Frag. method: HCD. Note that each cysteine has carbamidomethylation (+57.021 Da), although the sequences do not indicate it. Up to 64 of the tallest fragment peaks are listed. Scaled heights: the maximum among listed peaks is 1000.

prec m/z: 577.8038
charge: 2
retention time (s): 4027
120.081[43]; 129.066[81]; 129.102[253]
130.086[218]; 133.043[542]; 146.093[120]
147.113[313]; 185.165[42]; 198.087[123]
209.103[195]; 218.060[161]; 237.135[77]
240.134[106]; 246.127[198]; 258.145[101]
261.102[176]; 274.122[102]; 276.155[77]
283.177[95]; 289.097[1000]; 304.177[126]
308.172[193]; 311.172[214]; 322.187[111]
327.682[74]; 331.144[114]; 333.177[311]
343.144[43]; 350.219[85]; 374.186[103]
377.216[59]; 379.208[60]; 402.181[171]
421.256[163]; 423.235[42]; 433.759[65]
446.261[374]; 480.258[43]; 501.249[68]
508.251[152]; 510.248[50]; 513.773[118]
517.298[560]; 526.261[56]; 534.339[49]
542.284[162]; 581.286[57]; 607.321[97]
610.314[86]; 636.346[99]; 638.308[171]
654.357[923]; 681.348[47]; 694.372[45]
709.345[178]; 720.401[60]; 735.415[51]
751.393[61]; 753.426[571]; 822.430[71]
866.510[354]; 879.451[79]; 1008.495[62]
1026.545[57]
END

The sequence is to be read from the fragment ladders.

The precursor ion (m/z 577.8038, charge 2+) has a neutral mass of 1153.593 Da.

y series | from C-terminus | start H2O + H+ (19.018):
y1 147.113: +128.095 = K
y2 276.155: +129.042 = E
y3 333.177: +57.022 = G
y4 446.261: +113.084 = L/I
y5 517.298: +71.037 = A
y6 654.357: +137.059 = H
y7 753.426: +99.069 = V
y8 866.510: +113.084 = L/I
y9 1026.545: +160.035 = C(+57.02)
MH+ - last y ion: 128.06 = a gap that fits Q, or A + G (order open)

b ladder, read from the N-terminal end, beginning with a proton (1.007):
b? 129.066: +128.059 = a gap that fits Q, or A + G (order open)
b? 289.097: +160.031 = C(+57.02)
b? 402.181: +113.084 = L/I
b? 501.249: +99.068 = V
b? 638.308: +137.059 = H
b? 709.345: +71.037 = A
b? 822.430: +113.085 = L/I
b? 879.451: +57.021 = G
b? 1008.495: +129.044 = E
From the final b ion to the whole peptide (MH+ minus water): 128.09 = K

Partial sequence: <128.059>CLVHALGEK. Each L may be isoleucine.

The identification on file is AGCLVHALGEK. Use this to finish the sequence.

128.059: AG, 128.059 by calculation
The peptide's calculated mass is 1153.591 Da.

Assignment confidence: almost certain
Peak labels: 129.066 is b2; 129.102 is y1-H2O; 130.086 is y1-NH3; 133.043 is immonium C(cam); 147.113 is y1; 209.103 is internal HA; 218.060 is internal GC; 237.135 is internal VH; 246.127 is internal CL-CO; 258.145 is y2-H2O; 261.102 is a3; 274.122 is internal CL; 276.155 is y2; 289.097 is b3; 308.172 is internal VHA; 322.187 is internal HAL; 327.682 is y6++; 331.144 is internal GCL; 333.177 is y3; 350.219 is internal LVH; 374.186 is a4; 377.216 is y7++; 379.208 is internal HALG; 402.181 is b4; 421.256 is internal LVHA; 433.759 is y8++; 446.261 is y4; 501.249 is b5; 510.248 is internal CLVH; 513.773 is y9++; 517.298 is y5; 542.284 is y10++; 610.314 is a6; 636.346 is y6-H2O; 638.308 is b6; 654.357 is y6; 681.348 is a7; 709.345 is b7; 735.415 is y7-H2O; 753.426 is y7; 822.430 is b8; 866.510 is y8; 879.451 is b9; 1008.495 is b10; 1026.545 is y9